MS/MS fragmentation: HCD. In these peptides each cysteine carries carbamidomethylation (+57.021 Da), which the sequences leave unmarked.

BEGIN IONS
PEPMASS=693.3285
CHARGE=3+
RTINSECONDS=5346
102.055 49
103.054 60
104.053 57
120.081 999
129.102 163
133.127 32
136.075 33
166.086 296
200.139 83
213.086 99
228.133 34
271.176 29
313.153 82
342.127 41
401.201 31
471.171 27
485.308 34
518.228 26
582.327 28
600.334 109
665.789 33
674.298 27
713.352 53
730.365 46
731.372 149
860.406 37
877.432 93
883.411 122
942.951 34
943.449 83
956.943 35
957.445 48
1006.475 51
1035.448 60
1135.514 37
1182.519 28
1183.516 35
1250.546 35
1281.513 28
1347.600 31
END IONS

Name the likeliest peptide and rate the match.
AKATLDMPDEEFRFNFF
Estimated confidence: confident, 99%
Next best: none in contention

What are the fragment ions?
- 120.081: F immonium
- 166.086: y1
- 731.372: b7
- 883.411: b15++
- 600.334: b6
- 213.086: internal-PD
- 877.432: y6
- 200.139: b2
- 943.449: b9
- 313.153: y2
- 104.053: M immonium
- 1006.475: y7
- 102.055: E immonium
- 957.445: b16++ iso1
- 730.365: y5
- 342.127: internal-PDE
- 1135.514: y8
- 860.406: y6-NH3
- 1250.546: y9
- 1183.516: b11-H2O
- 956.943: b16++
- 485.308: b5
- 665.789: y10-NH3++
- 1347.600: y10
- 401.201: internal-ATLD
- 271.176: b3
- 582.327: b6-H2O
- 471.171: internal-PDEE
- 674.298: y10++